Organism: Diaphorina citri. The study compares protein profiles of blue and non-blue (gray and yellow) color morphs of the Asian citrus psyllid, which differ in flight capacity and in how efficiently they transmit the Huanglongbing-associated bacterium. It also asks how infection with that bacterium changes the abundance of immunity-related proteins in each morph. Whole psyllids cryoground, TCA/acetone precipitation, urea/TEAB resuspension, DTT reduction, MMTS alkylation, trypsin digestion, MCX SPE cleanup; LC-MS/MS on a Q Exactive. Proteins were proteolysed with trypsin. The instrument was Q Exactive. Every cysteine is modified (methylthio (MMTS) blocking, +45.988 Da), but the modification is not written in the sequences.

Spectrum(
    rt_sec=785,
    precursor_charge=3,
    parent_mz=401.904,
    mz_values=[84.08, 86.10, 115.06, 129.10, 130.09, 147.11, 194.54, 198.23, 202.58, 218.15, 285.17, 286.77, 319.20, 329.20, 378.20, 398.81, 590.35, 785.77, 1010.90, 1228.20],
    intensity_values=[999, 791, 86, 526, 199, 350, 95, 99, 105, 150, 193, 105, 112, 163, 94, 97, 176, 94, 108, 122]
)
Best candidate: KDKEIASLTAK 0.90
Modifications: none; Molecular formula: C52H94N14O18; Calculated monoisotopic mass: 1202.6871 Da; Bonds covered: 4 of 10; Source protein: Myosin heavy chain, muscle-like (LOC103520899, A0A3Q0JGS7); Species: Diaphorina citri
Fragment ions:
84.08 → Imm-K-NH3
86.10 → Imm-L/I
129.10 → y1-H2O
130.09 → y1-NH3
147.11 → y1
218.15 → y2
319.20 → y3
378.20 → b7-NH3++
590.35 → y6